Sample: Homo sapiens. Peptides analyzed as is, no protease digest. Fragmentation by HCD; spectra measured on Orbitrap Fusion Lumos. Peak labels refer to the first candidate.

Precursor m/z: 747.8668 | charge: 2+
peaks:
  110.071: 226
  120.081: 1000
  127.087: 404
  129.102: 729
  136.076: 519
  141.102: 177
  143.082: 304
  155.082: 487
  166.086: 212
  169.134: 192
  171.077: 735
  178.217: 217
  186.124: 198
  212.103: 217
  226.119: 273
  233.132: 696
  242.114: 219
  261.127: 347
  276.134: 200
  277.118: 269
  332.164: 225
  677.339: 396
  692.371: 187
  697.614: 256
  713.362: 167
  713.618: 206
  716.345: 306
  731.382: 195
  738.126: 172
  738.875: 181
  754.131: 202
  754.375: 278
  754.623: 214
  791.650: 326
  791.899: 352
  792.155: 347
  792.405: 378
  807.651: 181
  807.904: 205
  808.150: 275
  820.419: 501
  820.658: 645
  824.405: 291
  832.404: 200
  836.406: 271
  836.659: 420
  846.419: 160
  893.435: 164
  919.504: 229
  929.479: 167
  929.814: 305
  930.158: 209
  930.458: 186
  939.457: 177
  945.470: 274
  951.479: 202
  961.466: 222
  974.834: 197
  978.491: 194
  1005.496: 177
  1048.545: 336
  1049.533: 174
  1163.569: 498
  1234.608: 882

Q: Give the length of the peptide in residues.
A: 12 residues long.

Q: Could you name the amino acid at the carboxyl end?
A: Leucine or isoleucine [L/I].

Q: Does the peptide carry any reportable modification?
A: The answer is yes: oxidation on M1.

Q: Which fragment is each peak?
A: 120.081 (imm. F) | 233.132 (a2) | 261.127 (b2) | 332.164 (b3) | 692.371 (y5) | 820.419 (y6) | 919.504 (y7) | 1048.545 (y8) | 1163.569 (y9)

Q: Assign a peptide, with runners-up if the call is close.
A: M[Oxidation]IADEVQQRFEL - almost certain

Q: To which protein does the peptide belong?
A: L-2-hydroxyglutarate dehydrogenase, mitochondrial (L2HGDH, Q9H9P8), residues 452 to 463.